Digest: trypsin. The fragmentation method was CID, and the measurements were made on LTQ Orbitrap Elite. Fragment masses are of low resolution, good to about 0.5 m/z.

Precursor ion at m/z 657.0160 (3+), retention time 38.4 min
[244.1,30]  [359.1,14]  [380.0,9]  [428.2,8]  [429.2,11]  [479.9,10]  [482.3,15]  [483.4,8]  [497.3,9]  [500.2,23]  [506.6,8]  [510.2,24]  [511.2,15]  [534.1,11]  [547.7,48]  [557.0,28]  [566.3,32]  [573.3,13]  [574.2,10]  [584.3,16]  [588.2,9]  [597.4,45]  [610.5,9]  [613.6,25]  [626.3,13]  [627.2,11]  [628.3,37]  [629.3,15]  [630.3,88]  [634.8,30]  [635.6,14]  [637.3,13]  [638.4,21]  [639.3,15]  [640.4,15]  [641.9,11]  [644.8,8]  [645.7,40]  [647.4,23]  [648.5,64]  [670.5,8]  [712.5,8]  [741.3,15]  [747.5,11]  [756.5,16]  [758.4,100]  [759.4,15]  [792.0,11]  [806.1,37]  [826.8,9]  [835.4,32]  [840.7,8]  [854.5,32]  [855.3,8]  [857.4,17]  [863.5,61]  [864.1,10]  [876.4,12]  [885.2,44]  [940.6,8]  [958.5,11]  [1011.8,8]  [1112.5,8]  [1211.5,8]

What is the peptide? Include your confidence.
AEVSLKPSQATVQGDVDPK
Assignment confidence: 99%

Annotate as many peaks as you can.
  244.1 y2
  359.1 y3
  429.2 y8^2
  479.9 y9^2
  497.3 b10-H2O^2
  500.2 b5
  547.7 b11-H2O^2
  557.0 b11^2
  573.3 y5
  597.4 b12-H2O^2
  628.3 b6
  629.3 b6 isotope
  630.3 y6
  670.5 b13^2
  741.3 y7-NH3
  747.5 b15-H2O^2
  756.5 b15^2
  758.4 y7
  759.4 y7 isotope
  792.0 y15^2
  806.1 b16^2
  835.4 y16^2
  854.5 b17-H2O^2
  857.4 y8
  863.5 b17^2
  885.2 y17^2
  958.5 y9
  1112.5 b11
  1211.5 b12

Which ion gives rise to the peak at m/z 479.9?
The peak at m/z 479.9 is the ion y9^2, which here means the last 9 residues (TVQGDVDPK), charge 2+.

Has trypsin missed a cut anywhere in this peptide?
Count: 0.